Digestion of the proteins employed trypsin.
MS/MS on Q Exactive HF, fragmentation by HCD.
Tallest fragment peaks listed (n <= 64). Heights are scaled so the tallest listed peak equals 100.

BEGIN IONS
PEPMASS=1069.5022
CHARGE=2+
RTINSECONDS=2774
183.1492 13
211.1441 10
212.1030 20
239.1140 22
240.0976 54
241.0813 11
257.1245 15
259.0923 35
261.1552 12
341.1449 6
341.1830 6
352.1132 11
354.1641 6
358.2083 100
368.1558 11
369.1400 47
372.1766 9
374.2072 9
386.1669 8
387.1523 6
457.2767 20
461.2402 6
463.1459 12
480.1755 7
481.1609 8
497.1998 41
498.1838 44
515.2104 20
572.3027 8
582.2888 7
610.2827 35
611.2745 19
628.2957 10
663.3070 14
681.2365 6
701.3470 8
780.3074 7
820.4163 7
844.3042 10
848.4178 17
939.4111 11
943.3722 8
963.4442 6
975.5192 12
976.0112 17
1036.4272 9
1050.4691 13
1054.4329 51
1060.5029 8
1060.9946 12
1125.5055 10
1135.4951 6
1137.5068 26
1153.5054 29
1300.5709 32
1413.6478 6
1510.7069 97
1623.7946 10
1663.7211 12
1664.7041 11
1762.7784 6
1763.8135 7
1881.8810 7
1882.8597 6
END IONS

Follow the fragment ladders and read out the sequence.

Precursor at m/z 1069.5022 and 2+, hence neutral mass 2136.990 Da.

y ions read from the C-terminal end; the starting point is water plus a proton (19.018):
y2 261.1552: +242.1374 = maybe E + L/I, or K + N; order not shown
y3 358.2083: +97.0531 = P
y4 457.2767: +99.0684 = V
y5 572.3027: +115.0260 = D
y6 701.3470: +129.0443 = E
y7 848.4178: +147.0708 = F
y8 963.4442: +115.0264 = D
y9 1050.4691: +87.0249 = S
y10 1137.5068: +87.0377 = S
y11 1300.5709: +163.0641 = Y
y12 1413.6478: +113.0769 = L/I
y13 1510.7069: +97.0591 = P
y14 1623.7946: +113.0877 = L/I
y16 1881.8810: +258.0864 = possibly E + E
Subtract the last y ion from the whole peptide (MH+): 256.12 = possibly Q + Q

b series (read from the N-terminus; start 1.007, a proton):
b2 257.1245: +256.1172 = possibly Q + Q
b3 386.1669: +129.0424 = E
b4 515.2104: +129.0435 = E
b5 628.2957: +113.0853 = L/I

These steps get as far as {256.1172}EELPLYSSDFEDVP{242.1374}, leaving the gaps open. L stands for leucine or isoleucine, which have the same mass.

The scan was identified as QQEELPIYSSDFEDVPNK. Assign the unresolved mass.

Gap 256.1172 -> QQ (256.117)
Gap 242.1374 -> NK (242.138)
Total: 2136.985 Da calculated, 2136.990 Da from the precursor.

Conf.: 99%
Assigned peaks: int. LP-CO = 183.1492, int. LP = 211.1441, int. PN = 212.1030, b2-H2O = 239.1140, b2-NH3 = 240.0976, int. EE-H2O = 241.0813, b2 = 257.1245, int. EE = 259.0923, y2 = 261.1552, y3-NH3 = 341.1830, int. EEL-H2O = 354.1641, y3 = 358.2083, b3-H2O = 368.1558, b3-NH3 = 369.1400, int. EEL = 372.1766, int. PIY = 374.2072, b3 = 386.1669, int. QEE = 387.1523, y4 = 457.2767, int. PIYS = 461.2402, b4-H2O = 497.1998, b4-NH3 = 498.1838, b4 = 515.2104, y5 = 572.3027, b5-H2O = 610.2827, b5-NH3 = 611.2745, b5 = 628.2957, y6 = 701.3470, b7-H2O = 820.4163, y7 = 848.4178, y8 = 963.4442, y9 = 1050.4691, parent-H2O++ = 1060.5029, parent-NH3++ = 1060.9946, y10 = 1137.5068, y11 = 1300.5709, y12 = 1413.6478, y13 = 1510.7069, y14 = 1623.7946, b14-H2O = 1663.7211, b14-NH3 = 1664.7041, b15-H2O = 1762.7784, y16 = 1881.8810